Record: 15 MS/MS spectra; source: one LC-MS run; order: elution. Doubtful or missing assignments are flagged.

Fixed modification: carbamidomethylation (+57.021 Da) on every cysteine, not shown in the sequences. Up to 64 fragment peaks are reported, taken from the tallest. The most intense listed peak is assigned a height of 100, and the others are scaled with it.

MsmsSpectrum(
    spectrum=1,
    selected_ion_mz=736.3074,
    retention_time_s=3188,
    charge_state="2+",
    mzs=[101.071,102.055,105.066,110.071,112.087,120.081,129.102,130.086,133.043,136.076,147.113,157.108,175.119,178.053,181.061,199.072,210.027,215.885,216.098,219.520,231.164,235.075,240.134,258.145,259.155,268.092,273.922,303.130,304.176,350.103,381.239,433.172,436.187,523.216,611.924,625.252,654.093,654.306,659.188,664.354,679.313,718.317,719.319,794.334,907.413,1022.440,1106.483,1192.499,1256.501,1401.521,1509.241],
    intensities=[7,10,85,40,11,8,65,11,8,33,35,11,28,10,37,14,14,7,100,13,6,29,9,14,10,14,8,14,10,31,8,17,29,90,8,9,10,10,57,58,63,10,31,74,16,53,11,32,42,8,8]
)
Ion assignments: 147.11 = y1 +K; 436.19 = y3 +CE; 523.22 = y4 +S; 679.31 = y6 +GV; 794.33 = y7 +D; 907.41 = y8 +I; 1022.44 = y9 +D; 1256.50 = y11 +SM(+15.99); 216.10 = b2 +SQ; 303.13 = b3 +S; 129.10 = y1-H2O; 130.09 = y1-NH3; 258.15 = y2-H2O; 199.07 = b2-NH3; 235.08 = int(SM(+15.99)); 350.10 = int(SM(+15.99)D); 101.07 = imm(Q); 102.06 = imm(E); 133.04 = imm(C(cam))
Top hit: SQSM(+15.99)DIDGVSCEK
Confidence: confident
PTMs: oxidation on M4 | Calculated monoisotopic mass: 1470.5967 Da | Share of listed intensity explained: 53% | From protein: Ubiquitin conjugation factor E4 B (UBE4B, O95155)

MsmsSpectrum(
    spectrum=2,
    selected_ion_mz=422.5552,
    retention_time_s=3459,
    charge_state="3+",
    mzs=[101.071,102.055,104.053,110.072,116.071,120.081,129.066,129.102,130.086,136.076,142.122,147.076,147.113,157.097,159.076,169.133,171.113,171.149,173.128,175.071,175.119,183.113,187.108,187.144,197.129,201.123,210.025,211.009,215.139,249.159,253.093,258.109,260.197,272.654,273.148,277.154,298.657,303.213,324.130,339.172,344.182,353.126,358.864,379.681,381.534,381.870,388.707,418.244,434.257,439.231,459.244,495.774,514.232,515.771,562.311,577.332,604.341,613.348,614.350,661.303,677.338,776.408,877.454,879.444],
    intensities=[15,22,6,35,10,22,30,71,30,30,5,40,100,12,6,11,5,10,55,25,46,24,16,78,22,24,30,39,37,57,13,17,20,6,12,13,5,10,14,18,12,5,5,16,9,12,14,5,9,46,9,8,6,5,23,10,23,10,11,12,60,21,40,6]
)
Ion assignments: 175.12 = y1 +R; 303.21 = y2 +K; 434.26 = y3 +M; 562.31 = y4 +Q; 677.34 = y5 +D; 339.17 = y5(2+); 776.41 = y6 +V; 388.71 = y6(2+); 877.45 = y7 +T; 439.23 = y7(2+); 495.77 = y8(2+) +I; 175.07 = b2 +SS; 273.15 = y4-NH3(2+); 258.11 = b3-H2O; 147.08 = a2; 101.07 = imm(Q); 104.05 = imm(M)
Top hit: SSTITVDQMKR
Confidence: confident
PTMs: none | Calculated monoisotopic mass: 1264.6445 Da | Share of listed intensity explained: 29% | From protein: Programmed cell death protein 4 (PDCD4, Q53EL6)

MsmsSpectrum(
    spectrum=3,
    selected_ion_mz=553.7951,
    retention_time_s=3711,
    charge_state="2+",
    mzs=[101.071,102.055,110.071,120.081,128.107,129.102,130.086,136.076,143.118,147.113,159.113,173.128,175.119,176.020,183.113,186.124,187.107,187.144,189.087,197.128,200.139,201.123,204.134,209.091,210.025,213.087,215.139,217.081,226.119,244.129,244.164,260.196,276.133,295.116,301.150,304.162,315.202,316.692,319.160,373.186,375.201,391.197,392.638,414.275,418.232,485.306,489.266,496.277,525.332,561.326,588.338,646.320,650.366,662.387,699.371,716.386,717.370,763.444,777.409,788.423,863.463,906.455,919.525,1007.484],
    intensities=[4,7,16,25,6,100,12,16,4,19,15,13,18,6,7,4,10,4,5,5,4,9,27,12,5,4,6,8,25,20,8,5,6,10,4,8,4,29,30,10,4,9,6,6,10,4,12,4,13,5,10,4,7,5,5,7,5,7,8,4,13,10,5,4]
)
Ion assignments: 147.11 = y1 +K; 204.13 = y2 +G; 319.16 = y3 +N(+0.98); 418.23 = y4 +V; 489.27 = y5 +A; 588.34 = y6 +V; 716.39 = y7 +Q; 863.46 = y8 +F; 496.28 = y9(2+) +K; 244.13 = b2 +DK; 391.20 = b3 +F; 788.42 = b7; 129.10 = y1-H2O; 130.09 = y1-NH3; 186.12 = y2-H2O; 187.11 = y2-NH3; 699.37 = y7-NH3; 226.12 = b2-H2O; 373.19 = b3-H2O; 301.15 = b5-NH3(2+); 375.20 = int(FQV); 101.07 = imm(Q); 120.08 = imm(F)
Top hit: DKFQVAVN(+0.98)GK
Confidence: confident
PTMs: deamidation on N8 | Calculated monoisotopic mass: 1105.5768 Da | Share of listed intensity explained: 53% | From protein: Galectin-8 (LGALS8, O00214)

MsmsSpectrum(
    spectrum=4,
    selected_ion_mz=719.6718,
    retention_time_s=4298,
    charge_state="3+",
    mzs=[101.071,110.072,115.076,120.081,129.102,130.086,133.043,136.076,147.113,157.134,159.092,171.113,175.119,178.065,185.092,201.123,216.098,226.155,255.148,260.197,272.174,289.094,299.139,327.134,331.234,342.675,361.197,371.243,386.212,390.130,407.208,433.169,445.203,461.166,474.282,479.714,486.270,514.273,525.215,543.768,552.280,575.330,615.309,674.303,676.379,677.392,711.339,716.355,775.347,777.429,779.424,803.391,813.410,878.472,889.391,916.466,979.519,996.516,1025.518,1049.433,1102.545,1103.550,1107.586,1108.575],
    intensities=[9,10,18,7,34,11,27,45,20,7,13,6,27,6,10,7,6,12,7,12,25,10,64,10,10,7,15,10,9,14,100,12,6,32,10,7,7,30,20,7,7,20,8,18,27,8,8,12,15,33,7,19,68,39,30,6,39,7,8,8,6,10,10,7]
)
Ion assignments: 175.12 = y1 +R; 361.20 = y2 +W; 474.28 = y3 +L; 575.33 = y4 +T; 676.38 = y5 +T; 777.43 = y6 +T; 878.47 = y7 +T; 979.52 = y8 +T; 1107.59 = y9 +Q; 386.21 = b4; 514.27 = b5 +Q; 674.30 = b6 +C; 775.35 = b7 +T; 889.39 = b8 +N; 445.20 = b8(2+); 1049.43 = b9 +C; 525.22 = b9(2+); 101.07 = imm(Q); 133.04 = imm(C(cam)); 159.09 = imm(W)
Top hit: RAGTQCTNCQTTTTTLWR selected as M+1
Confidence: probable
PTMs: only the fixed ones | Calculated monoisotopic mass: 2154.9899 Da | Share of listed intensity explained: 36% | From protein: Erythroid transcription factor (GATA1, P15976)

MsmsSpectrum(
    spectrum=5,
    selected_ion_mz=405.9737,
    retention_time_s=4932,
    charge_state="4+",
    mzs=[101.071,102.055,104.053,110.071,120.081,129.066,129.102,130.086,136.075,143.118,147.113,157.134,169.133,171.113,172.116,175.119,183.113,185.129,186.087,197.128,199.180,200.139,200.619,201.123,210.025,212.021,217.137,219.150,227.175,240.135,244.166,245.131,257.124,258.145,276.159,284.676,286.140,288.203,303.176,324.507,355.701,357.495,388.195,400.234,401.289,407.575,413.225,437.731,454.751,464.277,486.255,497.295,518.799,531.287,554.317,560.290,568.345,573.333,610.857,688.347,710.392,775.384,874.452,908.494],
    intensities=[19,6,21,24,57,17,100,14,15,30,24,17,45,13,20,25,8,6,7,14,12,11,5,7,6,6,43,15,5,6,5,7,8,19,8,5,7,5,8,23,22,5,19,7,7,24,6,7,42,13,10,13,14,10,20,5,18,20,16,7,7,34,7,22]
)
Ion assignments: 175.12 = y1 +R; 288.20 = y2 +I; 401.29 = y3 +I; 573.33 = y5 +GD; 710.39 = y6 +H; 355.70 = y6(2+); 908.49 = y8 +PT; 454.75 = y8(2+); 518.80 = y9(2+) +K; 554.32 = y10(2+) +A; 610.86 = y11(2+) +L; 407.58 = y11(3+); 464.28 = y13(3+) +GL; 286.14 = int(N(+0.98)GL); 110.07 = imm(H)
Top hit: DN(+0.98)GLLAKPTHGDIIR
Confidence: confident
PTMs: deamidation on N2 | Calculated monoisotopic mass: 1619.8631 Da | Share of listed intensity explained: 25% | From protein: Ornithine aminotransferase, mitochondrial (OAT, P04181)
Likely also present: MLPVSGAFHTR/3 at m/z 405.88, with 245.13 = b2; 413.23 = y3; 560.29 = y4; 688.35 = y6; 775.38 = y7; 874.45 = y8

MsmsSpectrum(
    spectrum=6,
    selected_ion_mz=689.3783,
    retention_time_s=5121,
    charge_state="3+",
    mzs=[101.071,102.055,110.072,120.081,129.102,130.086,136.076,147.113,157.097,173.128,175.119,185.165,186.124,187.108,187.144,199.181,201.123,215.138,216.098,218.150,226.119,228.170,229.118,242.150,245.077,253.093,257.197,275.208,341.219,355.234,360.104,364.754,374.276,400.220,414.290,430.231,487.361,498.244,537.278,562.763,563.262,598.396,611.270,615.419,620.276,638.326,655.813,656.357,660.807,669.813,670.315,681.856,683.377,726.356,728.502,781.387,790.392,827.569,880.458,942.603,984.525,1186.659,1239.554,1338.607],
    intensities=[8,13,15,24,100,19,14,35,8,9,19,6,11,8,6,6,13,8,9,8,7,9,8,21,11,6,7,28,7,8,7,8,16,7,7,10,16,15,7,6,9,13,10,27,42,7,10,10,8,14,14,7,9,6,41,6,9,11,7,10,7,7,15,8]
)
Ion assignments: 147.11 = y1 +K; 275.21 = y2 +K; 374.28 = y3 +V; 487.36 = y4 +I; 615.42 = y5 +Q; 728.50 = y6 +I; 364.75 = y6(2+); 827.57 = y7 +V; 414.29 = y7(2+); 942.60 = y8 +D; 1186.66 = y10 +DE; 656.36 = y17(3+); 157.10 = b2 +VG; 400.22 = b4 +KD; 537.28 = b5 +H; 638.33 = b6 +T; 880.46 = b8 +LE; 498.24 = b9(2+) +D; 562.76 = b10(2+) +E; 1239.55 = b11 +D; 620.28 = b11(2+); 1338.61 = b12 +V; 669.81 = b12(2+); 726.36 = b13(2+) +I; 790.39 = b14(2+) +Q; 130.09 = y1-NH3; 598.40 = y5-NH3; 611.27 = b11-H2O(2+); 660.81 = b12-H2O(2+); 781.39 = b14-H2O(2+); 129.10 = a2; 257.20 = a3; 683.38 = p-H2O(3+); 186.12 = int(GK); 187.14 = int(TL-CO); 215.14 = int(TL); 228.17 = int(VK); 242.15 = int(IQ); 245.08 = int(ED); 253.09 = int(DH); 341.22 = int(VIQ); 355.23 = int(IQI); 360.10 = int(DED); 101.07 = imm(Q); 102.06 = imm(E); 110.07 = imm(H); 563.26 = b10(2+)+i; 670.32 = b12(2+)+i
Top hit: VGKDHTLEDEDVIQIVKK
Confidence: confident
PTMs: none | Calculated monoisotopic mass: 2065.1055 Da | Share of listed intensity explained: 81% | From protein: Developmentally-regulated GTP-binding protein 1 (DRG1, Q9Y295)

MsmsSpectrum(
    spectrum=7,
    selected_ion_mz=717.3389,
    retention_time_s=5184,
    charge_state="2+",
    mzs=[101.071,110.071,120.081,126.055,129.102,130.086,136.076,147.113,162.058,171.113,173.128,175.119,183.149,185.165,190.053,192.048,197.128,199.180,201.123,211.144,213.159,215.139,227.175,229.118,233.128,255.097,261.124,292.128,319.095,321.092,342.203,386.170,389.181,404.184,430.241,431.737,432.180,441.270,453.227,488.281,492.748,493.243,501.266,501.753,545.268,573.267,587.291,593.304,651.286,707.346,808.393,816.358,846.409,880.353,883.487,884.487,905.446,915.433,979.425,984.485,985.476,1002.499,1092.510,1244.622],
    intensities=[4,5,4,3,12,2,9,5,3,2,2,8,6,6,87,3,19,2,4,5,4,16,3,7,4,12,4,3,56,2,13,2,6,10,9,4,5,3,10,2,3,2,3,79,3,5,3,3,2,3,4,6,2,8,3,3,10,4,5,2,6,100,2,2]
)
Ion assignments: 175.12 = y1 +R; 430.24 = y4 +PAS; 593.30 = y5 +Y; 707.35 = y6 +N; 808.39 = y7 +T; 905.45 = y8 +P; 453.23 = y8(2+); 1002.50 = y9 +P; 501.75 = y9(2+); 1244.62 = y11 +EI; 190.05 = b1 +(+42.01)-M(+15.99); 319.10 = b2 +E; 432.18 = b3 +I; 984.49 = y9-H2O; 985.48 = y9-NH3; 492.75 = y9-H2O(2+); 493.24 = y9-NH3(2+); 255.10 = b2-CH4SO; 162.06 = a1; 404.18 = a3; 183.15 = int(IP-CO); 211.14 = int(IP); 233.13 = int(YP-CO); 261.12 = int(YP); 573.27 = int(PPTNY); 136.08 = imm(Y)
Top hit: (+42.01)-M(+15.99)EIPPTNYPASR
Confidence: confident
PTMs: acetylation on the N-terminus and oxidation on M1 | Calculated monoisotopic mass: 1432.6657 Da | Share of listed intensity explained: 71% | From protein: Latexin (LXN, Q9BS40)

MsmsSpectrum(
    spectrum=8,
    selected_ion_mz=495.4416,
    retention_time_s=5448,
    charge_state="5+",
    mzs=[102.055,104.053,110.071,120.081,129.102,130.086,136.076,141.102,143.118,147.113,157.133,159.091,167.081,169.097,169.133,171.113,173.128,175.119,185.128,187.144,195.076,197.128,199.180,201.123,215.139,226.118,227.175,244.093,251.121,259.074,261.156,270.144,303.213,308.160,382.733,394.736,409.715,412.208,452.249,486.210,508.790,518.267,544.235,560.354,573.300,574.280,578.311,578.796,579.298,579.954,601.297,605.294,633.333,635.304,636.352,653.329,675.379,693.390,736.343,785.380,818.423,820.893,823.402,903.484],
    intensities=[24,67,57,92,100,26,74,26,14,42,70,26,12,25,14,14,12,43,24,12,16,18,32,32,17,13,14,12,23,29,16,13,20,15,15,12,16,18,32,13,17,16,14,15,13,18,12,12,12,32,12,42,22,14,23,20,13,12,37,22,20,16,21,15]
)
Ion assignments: 175.12 = y1 +R; 303.21 = y2 +K; 560.35 = y4 +KE; 675.38 = y5 +D; 394.74 = y6(2+) +L; 903.48 = y7 +D; 452.25 = y7(2+); 508.79 = y8(2+) +I; 653.33 = y10(2+) +CE; 785.38 = y12(2+) +TY; 820.89 = y13(2+) +A; 579.95 = y14(3+) +P; 605.29 = b5; 736.34 = b6 +M; 270.14 = int(PAT); 102.06 = imm(E); 104.05 = imm(M); 120.08 = imm(F); 136.08 = imm(Y)
Top hit: FKDDVMPATYCEIDLDKEKR
Confidence: confident
PTMs: only the fixed ones | Calculated monoisotopic mass: 2472.1665 Da | Share of listed intensity explained: 38% | From protein: Transmembrane 9 superfamily member 3 (TM9SF3, Q9HD45)

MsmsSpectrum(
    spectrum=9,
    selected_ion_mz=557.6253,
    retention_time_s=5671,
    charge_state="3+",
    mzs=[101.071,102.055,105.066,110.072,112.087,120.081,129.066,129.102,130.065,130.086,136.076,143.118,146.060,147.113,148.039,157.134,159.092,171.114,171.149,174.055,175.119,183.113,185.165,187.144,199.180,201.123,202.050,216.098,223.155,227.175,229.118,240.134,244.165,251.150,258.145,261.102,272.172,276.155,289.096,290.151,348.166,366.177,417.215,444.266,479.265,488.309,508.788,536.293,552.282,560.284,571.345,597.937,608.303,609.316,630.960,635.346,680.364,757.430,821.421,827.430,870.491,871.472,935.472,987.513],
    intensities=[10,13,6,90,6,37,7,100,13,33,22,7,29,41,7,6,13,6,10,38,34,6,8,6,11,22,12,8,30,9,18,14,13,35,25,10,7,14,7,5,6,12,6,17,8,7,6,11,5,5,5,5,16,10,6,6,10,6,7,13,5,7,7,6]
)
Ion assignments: 147.11 = y1 +K; 276.16 = y2 +E; 488.31 = y4 +LV; 635.35 = y5 +M(+15.99); 821.42 = y6 +W; 935.47 = y7 +N; 251.15 = b2 +HL; 366.18 = b3 +D; 479.27 = b4 +L; 240.13 = b4(2+); 608.30 = b5 +E; 129.10 = y1-H2O; 130.09 = y1-NH3; 258.15 = y2-H2O; 571.35 = y5-CH4SO; 871.47 = y7-CH4SO; 348.17 = b3-H2O; 417.22 = b7-NH3(2+); 223.16 = a2; 536.29 = p-CH4SO(3+); 102.06 = imm(E); 110.07 = imm(H); 159.09 = imm(W)
Top hit: HLDLEKNWM(+15.99)LVEK
Confidence: confident
PTMs: oxidation on M9 | Calculated monoisotopic mass: 1669.8498 Da | Share of listed intensity explained: 52% | From protein: Adenosine kinase (ADK, P55263)

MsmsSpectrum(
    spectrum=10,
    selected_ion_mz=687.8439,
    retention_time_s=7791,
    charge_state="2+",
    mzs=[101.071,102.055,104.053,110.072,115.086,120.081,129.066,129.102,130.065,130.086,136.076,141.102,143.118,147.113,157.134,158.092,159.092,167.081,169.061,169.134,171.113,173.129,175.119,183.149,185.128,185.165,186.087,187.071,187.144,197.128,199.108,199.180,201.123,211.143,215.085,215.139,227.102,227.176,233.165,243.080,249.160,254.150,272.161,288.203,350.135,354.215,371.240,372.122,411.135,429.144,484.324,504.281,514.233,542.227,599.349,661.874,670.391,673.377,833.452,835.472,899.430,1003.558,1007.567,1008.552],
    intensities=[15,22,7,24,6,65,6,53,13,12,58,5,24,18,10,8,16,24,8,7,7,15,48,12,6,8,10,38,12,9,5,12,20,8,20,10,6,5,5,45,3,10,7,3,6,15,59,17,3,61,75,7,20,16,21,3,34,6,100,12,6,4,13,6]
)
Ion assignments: 175.12 = y1 +R; 371.24 = y3 +PV; 484.32 = y4 +I; 599.35 = y5 +D; 670.39 = y6 +A; 833.45 = y7 +Y; 1003.56 = y9 +GI; 243.08 = b2 +(-17.03)-QM; 372.12 = b3 +E; 429.14 = b4 +G; 542.23 = b5 +I; 158.09 = y1-NH3; 354.22 = y3-NH3; 411.14 = b4-H2O; 215.09 = a2; 514.23 = a5; 143.12 = int(GI-CO); 169.06 = int(EG-H2O); 169.13 = int(PV-CO); 171.11 = int(GI); 183.15 = int(IP-CO); 187.07 = int(EG); 197.13 = int(PV); 211.14 = int(IP); 350.14 = int(YAD); 101.07 = imm(Q); 102.06 = imm(E); 104.05 = imm(M); 136.08 = imm(Y)
Top hit: (-17.03)-QMEGIYADIPVR
Confidence: confident
PTMs: cyclisation to pyroglutamate on the N-terminus | Calculated monoisotopic mass: 1373.6649 Da | Share of listed intensity explained: 63% | From protein: Nuclear prelamin A recognition factor (NARF, Q9UHQ1)

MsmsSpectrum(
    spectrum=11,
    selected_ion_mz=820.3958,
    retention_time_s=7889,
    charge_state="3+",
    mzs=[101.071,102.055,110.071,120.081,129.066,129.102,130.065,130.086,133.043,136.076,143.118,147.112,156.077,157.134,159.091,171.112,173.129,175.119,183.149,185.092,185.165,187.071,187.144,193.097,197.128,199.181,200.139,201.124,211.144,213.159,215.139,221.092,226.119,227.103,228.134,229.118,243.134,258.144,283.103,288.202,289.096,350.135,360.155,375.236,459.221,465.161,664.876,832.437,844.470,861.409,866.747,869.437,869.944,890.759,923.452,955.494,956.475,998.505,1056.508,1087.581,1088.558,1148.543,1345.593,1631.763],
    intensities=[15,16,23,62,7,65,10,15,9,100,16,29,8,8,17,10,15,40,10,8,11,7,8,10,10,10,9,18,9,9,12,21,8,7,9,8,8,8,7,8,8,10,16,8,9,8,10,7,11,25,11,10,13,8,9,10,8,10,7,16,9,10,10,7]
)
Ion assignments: 175.12 = y1 +R; 288.20 = y2 +L; 375.24 = y3 +S; 1087.58 = y10; 664.88 = y12(2+) +LK; 869.44 = y15(2+) +MYD; 1148.54 = y21(2+); 221.09 = b2 +YG; 350.14 = b3 +E; 465.16 = b4 +D; 193.10 = a2; 258.14 = int(SGL); 101.07 = imm(Q); 102.06 = imm(E); 136.08 = imm(Y); 869.94 = y15(2+)+i
Top hit: YGEDSGLMYDLKDQGGELLSLR
Confidence: probable
PTMs: none | Calculated monoisotopic mass: 2458.1686 Da | Share of listed intensity explained: 32% | From protein: Histidine--tRNA ligase, mitochondrial (HARS2, P49590)

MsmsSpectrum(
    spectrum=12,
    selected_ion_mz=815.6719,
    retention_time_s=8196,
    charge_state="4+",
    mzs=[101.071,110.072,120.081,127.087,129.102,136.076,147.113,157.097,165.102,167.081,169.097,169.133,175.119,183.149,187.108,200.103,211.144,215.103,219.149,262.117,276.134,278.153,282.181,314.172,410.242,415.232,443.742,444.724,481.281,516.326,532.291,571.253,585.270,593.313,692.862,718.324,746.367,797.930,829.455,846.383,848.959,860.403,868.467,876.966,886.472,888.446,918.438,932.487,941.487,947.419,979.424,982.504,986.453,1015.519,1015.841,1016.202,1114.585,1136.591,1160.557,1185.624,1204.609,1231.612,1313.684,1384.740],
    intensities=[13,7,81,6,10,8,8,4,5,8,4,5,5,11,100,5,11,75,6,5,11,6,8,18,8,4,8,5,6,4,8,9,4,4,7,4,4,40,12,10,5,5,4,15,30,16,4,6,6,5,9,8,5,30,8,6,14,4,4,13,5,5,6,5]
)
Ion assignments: 147.11 = y1 +K; 516.33 = y4 +NVR; 829.46 = y7 +PSE; 415.23 = y7(2+); 886.47 = y8 +G; 443.74 = y8(2+); 1015.52 = y9 +E; 1114.59 = y10 +V; 1185.62 = y11 +A; 593.31 = y11(2+); 1313.68 = y12 +Q; 692.86 = y13(2+) +A; 797.93 = y15(2+) +PL; 532.29 = y15(3+); 876.97 = y17(2+) +GT; 1204.61 = y23(2+); 982.50 = y27(3+); 215.10 = b2 +DV; 314.17 = b3 +V; 1231.61 = b11; 129.10 = y1-H2O; 868.47 = y8-H2O; 932.49 = y18-NH3(2+); 187.11 = a2; 183.15 = int(PL-CO); 200.10 = int(AQ); 211.14 = int(PL); 262.12 = int(FN); 276.13 = int(FQ); 282.18 = int(PLA); 410.24 = int(PLAQ); 481.28 = int(PLAQA); 101.07 = imm(Q); 110.07 = imm(H); 120.08 = imm(F); 136.08 = imm(Y)
Top hit: DVVFNYLHATAFQGTPLAQAVEGPSENVRK selected as M+1
Confidence: likely
Competing matches: DVVFNYLHATAFQ(+0.98)GTPLAQAVEGPSENVRK, unlikely
From protein: Cytochrome b-c1 complex subunit 1, mitochondrial (UQCRC1, P31930)

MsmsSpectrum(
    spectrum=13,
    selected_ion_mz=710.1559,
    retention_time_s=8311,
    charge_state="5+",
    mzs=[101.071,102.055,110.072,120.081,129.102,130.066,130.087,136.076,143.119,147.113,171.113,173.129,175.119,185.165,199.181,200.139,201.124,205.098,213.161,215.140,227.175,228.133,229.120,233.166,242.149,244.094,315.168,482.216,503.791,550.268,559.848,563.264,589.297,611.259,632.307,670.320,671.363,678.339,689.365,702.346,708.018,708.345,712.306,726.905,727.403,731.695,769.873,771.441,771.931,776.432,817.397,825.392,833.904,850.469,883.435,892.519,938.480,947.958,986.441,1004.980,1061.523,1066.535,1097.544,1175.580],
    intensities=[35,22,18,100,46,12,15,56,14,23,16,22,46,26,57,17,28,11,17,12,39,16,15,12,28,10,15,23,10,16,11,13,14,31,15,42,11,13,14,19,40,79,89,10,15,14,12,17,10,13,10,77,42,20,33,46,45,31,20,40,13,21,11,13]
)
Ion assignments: 175.12 = y1 +R; 482.22 = y3 +CF; 611.26 = y4 +E; 712.31 = y5 +T; 825.39 = y6 +I; 938.48 = y7 +L; 1066.54 = y8 +Q; 769.87 = b14(2+); 833.90 = b15(2+) +Q; 883.44 = b16(2+) +V; 589.30 = b16(3+); 947.96 = b17(2+) +E; 632.31 = b17(3+); 1004.98 = b18(2+) +N; 670.32 = b18(3+); 1061.52 = b19(2+) +L; 708.02 = b19(3+); 731.70 = b20(3+) +A; 143.12 = int(AV-CO); 171.11 = int(AV); 173.13 = int(SL-CO); 199.18 = int(LI-CO); 200.14 = int(QV-CO); 201.12 = int(SL); 215.14 = int(IT); 227.18 = int(LI); 228.13 = int(QV); 229.12 = int(VE); 242.15 = int(LQ); 244.09 = int(EN); 315.17 = int(SQV); 101.07 = imm(Q); 102.06 = imm(E); 110.07 = imm(H); 120.08 = imm(F)
Top hit: KSSHAVELACRDPSQVENLASSLQLITECFR selected as M+1
Confidence: probable
PTMs: only the fixed ones | Calculated monoisotopic mass: 3544.7403 Da | Share of listed intensity explained: 65% | From protein: Ataxin-10 (ATXN10, Q9UBB4)

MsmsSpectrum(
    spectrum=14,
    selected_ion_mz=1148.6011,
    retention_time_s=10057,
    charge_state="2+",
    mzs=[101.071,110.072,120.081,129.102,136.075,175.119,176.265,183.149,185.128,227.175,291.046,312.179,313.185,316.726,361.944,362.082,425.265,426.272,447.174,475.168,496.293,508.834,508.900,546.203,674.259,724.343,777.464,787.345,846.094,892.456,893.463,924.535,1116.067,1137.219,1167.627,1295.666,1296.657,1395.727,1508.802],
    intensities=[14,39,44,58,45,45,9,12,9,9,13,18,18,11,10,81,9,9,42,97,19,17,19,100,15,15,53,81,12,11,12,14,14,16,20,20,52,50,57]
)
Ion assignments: 175.12 = y1 +R; 312.18 = y2 +H; 425.27 = y3 +I; 496.29 = y4 +A; 777.46 = y7 +PAI; 924.54 = y8 +F; 1167.63 = y10 +QN(+0.98); 1296.66 = y11 +E; 1395.73 = y12 +V; 1508.80 = y13 +L; 313.19 = int(LAQ); 101.07 = imm(Q); 110.07 = imm(H); 120.08 = imm(F)
Top hit: CMALAQLLVEQN(+0.98)FPAIAIHR
Confidence: possible
Competing matches: CMALAQLLVEQ(+0.98)NFPAIAIHR, possible
Positional isomers that this scan does not fully resolve.
From protein: ATP-dependent RNA helicase DDX39A (DDX39A, O00148)

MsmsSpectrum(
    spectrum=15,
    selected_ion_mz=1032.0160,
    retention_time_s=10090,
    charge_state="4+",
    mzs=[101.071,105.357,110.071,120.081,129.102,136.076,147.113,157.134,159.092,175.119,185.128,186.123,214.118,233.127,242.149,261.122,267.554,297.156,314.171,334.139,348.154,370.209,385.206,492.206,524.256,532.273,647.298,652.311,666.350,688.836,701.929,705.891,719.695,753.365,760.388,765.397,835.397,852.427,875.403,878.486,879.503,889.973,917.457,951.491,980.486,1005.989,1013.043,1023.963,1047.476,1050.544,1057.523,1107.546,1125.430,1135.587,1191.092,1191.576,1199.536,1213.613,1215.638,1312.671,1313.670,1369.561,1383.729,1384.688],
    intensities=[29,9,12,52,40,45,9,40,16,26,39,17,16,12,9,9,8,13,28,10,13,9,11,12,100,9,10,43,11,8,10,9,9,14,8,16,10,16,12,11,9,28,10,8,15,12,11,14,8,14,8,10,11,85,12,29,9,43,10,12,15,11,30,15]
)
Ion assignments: 175.12 = y1 +R; 524.26 = y4 +PHD; 652.31 = y5 +Q; 765.40 = y6 +L; 878.49 = y7 +L; 1050.54 = y9 +TA; 1213.61 = y10 +Y; 1312.67 = y11 +V; 1383.73 = y12 +A; 889.97 = y16(2+); 1135.59 = y21(2+); 1384.69 = y26(2+); 185.13 = b2 +AL; 314.17 = b3 +E; 385.21 = b4 +A; 532.27 = b5 +F; 647.30 = b6 +D; 760.39 = b7 +L; 875.40 = b8 +D; 1191.09 = y22-NH3(2+); 157.13 = a2; 233.13 = int(PY-CO); 242.15 = int(LQ); 261.12 = int(PY); 297.16 = int(PAQ); 334.14 = int(AFD); 348.15 = int(EAF); 370.21 = int(ANLA); 492.21 = int(PYSGS); 101.07 = imm(Q); 110.07 = imm(H); 120.08 = imm(F); 136.08 = imm(Y); 159.09 = imm(W); 1313.67 = y11+i
Top hit: ALEAFDLDPAQWGVN(+0.98)VQPYSGSPANLAVYTALLQPHDR
Confidence: possible
Competing matches: ALEAFDLDPAQWGVNVQ(+0.98)PYSGSPANLAVYTALLQPHDR, unlikely; ALEAFDLDPAQ(+0.98)WGVNVQPYSGSPANLAVYTALLQPHDR, unlikely
Positional isomers that this scan does not fully resolve.
From protein: Serine hydroxymethyltransferase, mitochondrial (SHMT2, P34897)

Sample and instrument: Sample organism: Homo sapiens. Sample conditions: strain: primary erythroid progenitor (CFU-E) cells; material: whole cell lysate; clinical group: healthy donor; treatment: unstimulated, growth factor deprived; method: label-free LC-MS/MS, Q Exactive. Protein digestion was performed with trypsin. The method of fragmentation was HCD.